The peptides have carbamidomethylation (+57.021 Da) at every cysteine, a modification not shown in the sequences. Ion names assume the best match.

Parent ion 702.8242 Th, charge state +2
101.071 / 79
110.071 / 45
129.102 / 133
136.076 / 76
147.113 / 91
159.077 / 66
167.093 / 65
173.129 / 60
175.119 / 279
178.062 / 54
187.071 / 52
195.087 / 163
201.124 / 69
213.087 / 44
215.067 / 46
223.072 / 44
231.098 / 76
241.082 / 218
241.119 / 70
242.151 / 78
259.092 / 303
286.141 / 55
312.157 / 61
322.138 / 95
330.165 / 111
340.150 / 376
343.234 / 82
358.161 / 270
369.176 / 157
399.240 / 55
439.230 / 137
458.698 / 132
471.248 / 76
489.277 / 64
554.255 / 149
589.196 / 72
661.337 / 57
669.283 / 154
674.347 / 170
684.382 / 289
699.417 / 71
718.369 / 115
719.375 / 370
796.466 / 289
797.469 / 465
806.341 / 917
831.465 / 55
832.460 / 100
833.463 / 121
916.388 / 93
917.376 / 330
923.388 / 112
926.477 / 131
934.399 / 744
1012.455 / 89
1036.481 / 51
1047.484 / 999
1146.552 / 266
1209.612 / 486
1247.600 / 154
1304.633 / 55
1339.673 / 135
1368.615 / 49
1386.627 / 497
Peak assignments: 175.119: y1+ +R; 439.230: y3+ +TY; 554.255: y4+ +D; 669.283: y5+ +D; 806.341: y6+ +H; 934.399: y7+ +Q; 1047.484: y8+ +I; 1146.552: y9+ +V; 1247.600: y10+ +T; 259.092: b2+ +[Acetyl]-DT; 358.161: b3+ +V; 471.248: b4+ +I; 916.388: y7-H2O+; 917.376: y7-NH3+; 458.698: y7-H2O++; 241.082: b2-H2O+; 340.150: b3-H2O+; 231.098: a2+; 330.165: a3+; 173.129: internal TV-CO; 201.124: internal TV; 242.151: internal IQ; 101.071: immonium Q; 110.071: immonium H; 136.076: immonium Y
First choice: [Acetyl]-DTVIQHDDTYR
Est. probability: 0.85
Mods: acetylation on the N-terminus | Elemental formula: C59H89N17O23 | Precursor error: +1.5 ppm | Share of listed intensity explained: 54% | Bond coverage: 9 of 10 | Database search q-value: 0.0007

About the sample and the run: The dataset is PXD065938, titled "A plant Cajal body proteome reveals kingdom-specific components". The biological source of the sample is Nicotiana benthamiana. Sample conditions: material: leaf nuclear fractions and isolated Cajal bodies; extract: fluorescence-activated sorted nuclei and particles, crosslink reversed; method: label-free, Orbitrap Exploris 480, top20 HCD; pooled peak list. The digest was prepared with trypsin. The software merged each recognised isotope cluster into one peak at charge 1.